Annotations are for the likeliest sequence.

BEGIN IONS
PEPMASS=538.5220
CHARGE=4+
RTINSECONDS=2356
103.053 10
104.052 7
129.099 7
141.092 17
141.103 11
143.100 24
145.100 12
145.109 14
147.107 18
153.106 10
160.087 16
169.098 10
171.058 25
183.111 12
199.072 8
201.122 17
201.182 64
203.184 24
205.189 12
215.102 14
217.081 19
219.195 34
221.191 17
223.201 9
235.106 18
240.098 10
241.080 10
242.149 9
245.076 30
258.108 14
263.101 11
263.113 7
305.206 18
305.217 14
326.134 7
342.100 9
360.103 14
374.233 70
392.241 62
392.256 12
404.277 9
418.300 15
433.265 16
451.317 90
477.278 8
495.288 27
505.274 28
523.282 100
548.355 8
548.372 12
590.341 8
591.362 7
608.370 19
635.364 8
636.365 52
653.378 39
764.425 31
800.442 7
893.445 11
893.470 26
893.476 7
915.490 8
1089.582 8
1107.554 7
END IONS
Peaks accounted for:
* 451.32 = y1
* 653.38 = y3
* 800.44 = y4
* 392.24 = b1
* 523.28 = b2
* 636.37 = b3
* 764.43 = b4
* 893.47 = b5
* 1107.55 = b7
* 635.36 = y3-H2O
* 505.27 = b2-H2O
* 495.29 = a2
* 608.37 = a3
* 360.10 = int. DED
* 104.05 = Imm-M
Suggested sequence: (itraq8)-SMIQEVDEDFDSK(itraq8) 0.99
Theoretical neutral mass: 2150.0663 Da
Precursor mass error: -3.4 ppm
Matched intensity: 40%
Source protein: EF-hand domain-containing protein D2 (Efhd2, Q9D8Y0)
Location: 135-147
Precursor neutral mass: 2150.059 Da
Order not shown by the fragments: V6-D7, E8-D9, D11-S12

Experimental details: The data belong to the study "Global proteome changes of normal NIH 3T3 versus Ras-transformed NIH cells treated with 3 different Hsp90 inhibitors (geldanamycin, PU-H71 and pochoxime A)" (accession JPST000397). This one is from Mus musculus. Conditions of this sample: material: cultured fibroblast cells; time: 24 h treatment; medium: DMEM with 10% fetal bovine serum; mixed in run: normal NIH-3T3 and Ras-transformed NIH-3T3 cells treated with vehicle (DMSO), geldanamycin, PU-H71 or pochoxime A. Digestion enzyme: trypsin. Data acquired on TripleTOF 5600.